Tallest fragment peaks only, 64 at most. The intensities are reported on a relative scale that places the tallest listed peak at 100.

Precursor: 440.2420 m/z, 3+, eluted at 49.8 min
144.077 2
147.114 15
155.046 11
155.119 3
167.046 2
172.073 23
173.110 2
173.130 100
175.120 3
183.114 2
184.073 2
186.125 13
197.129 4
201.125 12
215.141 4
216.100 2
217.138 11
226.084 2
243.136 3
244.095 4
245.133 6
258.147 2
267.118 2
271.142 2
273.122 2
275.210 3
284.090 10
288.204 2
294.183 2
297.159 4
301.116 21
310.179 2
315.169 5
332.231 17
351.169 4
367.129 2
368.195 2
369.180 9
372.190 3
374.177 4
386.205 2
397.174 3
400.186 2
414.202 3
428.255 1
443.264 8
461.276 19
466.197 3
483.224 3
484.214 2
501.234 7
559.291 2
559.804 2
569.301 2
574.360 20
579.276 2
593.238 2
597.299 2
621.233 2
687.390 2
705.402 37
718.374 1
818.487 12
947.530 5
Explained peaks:
147.114	y1+
275.210	y2+
332.231	y3+
461.276	y4+
574.360	y5+
705.402	y6+
818.487	y7+
947.530	y8+
559.804	y10++
201.125	b2+
258.147	b3+
372.190	b4+
501.234	b5+
443.264	y4-H2O+
687.390	y6-H2O+
183.114	b2-H2O+
483.224	b5-H2O+
173.130	a2+
144.077	int GN-CO
172.073	int GN
186.125	int GK
215.141	int EI-CO
216.100	int NE-CO
217.138	int IM-CO
226.084	int NE-H2O
243.136	int EI
244.095	int NE
245.133	int IM
271.142	int VGN
297.159	int EGK-H2O
301.116	int GNE
315.169	int EGK
374.177	int EIM
400.186	int VGNE
414.202	int GNEI
428.255	int IEGK
Likeliest peptide: TVGNEIMIEGKK (confident, 99%)
Modified residues: none
Monoisotopic mass: 1317.6962 Da
Mass error: +6.0 ppm
Share of listed intensity explained: 82%
Bond coverage: 10 of 11
Residues the ladder does not order: T1-V2

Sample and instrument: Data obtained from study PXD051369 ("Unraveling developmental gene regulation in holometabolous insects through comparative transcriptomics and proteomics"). The sample originates from Bombyx mori. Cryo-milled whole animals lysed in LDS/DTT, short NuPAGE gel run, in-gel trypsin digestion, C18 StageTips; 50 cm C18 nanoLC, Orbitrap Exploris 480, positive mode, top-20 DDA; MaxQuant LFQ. Recorded for this sample: material: whole animal; time: egg, freshly laid (white); stage: egg. Protease used: trypsin. Spectra from Orbitrap Exploris 480, fragmentation method HCD.